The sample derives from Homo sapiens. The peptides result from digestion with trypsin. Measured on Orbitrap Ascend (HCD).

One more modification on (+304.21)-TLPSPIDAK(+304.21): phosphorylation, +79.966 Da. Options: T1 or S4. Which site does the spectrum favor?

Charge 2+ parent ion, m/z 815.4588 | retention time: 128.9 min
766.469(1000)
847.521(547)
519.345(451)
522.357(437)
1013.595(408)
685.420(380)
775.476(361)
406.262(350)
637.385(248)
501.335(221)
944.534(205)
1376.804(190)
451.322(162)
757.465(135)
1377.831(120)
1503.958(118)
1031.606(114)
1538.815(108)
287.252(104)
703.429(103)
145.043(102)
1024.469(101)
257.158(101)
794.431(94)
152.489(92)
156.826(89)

The modification lies on S4, hence (+304.21)-TLPS(+79.97)PIDAK(+304.21). There is a fit between b1 at 406.262 and b2 at 519.345 and S4, and none between b1 at 406.262 and b2 at 519.345 and T1.

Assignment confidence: 99%
Identified fragments:
766.47 parent-98^2
847.52 y5
519.35 b2
522.36 y2
1013.60 y7-98
685.42 b4-98
406.26 b1
637.39 y3
501.34 b2-18
451.32 y1